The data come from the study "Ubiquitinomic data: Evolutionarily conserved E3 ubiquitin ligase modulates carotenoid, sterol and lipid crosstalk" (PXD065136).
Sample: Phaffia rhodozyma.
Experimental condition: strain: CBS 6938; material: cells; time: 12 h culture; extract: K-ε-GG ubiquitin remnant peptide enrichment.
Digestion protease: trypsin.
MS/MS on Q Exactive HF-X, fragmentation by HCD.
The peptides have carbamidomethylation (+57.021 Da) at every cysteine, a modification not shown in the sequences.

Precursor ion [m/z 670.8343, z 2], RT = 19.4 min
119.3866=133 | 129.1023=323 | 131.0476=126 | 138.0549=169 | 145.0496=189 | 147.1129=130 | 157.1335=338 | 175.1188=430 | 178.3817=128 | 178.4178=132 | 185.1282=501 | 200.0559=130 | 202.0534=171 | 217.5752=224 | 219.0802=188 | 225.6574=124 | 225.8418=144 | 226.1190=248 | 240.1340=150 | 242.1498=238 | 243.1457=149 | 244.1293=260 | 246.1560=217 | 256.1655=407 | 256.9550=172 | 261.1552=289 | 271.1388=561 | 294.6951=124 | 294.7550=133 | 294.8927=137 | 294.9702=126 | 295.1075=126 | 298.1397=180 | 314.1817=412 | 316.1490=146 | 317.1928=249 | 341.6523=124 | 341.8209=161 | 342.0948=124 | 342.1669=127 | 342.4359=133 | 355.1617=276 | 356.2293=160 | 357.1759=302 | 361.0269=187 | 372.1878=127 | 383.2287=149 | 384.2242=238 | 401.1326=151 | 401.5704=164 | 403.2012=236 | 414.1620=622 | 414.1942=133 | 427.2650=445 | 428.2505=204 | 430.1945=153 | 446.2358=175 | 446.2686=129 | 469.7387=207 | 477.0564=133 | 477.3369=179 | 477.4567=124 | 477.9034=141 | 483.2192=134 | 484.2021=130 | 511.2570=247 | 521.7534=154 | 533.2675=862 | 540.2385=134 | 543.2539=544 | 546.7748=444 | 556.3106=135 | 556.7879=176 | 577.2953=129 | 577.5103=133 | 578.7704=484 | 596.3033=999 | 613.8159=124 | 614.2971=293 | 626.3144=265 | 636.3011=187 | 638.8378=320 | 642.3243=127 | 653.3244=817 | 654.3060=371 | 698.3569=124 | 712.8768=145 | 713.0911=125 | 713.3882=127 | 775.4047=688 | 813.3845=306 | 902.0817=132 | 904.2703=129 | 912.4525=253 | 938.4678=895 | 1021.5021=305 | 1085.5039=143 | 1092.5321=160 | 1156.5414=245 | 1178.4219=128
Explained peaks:
175.1188 → y1
246.1560 → y2
317.1928 → y3
446.2358 → y4
533.2675 → y5
775.4047 → y6
938.4678 → y7
469.7387 → y7^2
1085.5039 → y8
543.2539 → y8^2
1156.5414 → y9
578.7704 → y9^2
614.2971 → y10^2
185.1282 → b2
256.1655 → b3
403.2012 → b4
1021.5021 → y8-CH4SO
511.2570 → y8-CH4SO^2
546.7748 → y9-CH4SO^2
157.1335 → a2
638.8378 → parent-CH4SO^2
Sequence: LAAM[+15.9949]YK[+114.0429]SEAAR
Chance of being right: 99%
Competing matches: n/a
Theoretical neutral mass: 1339.6554 Da
Bond coverage: 10 of 10
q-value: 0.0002
Species: Phaffia rhodozyma
Precursor neutral mass: 1339.654 Da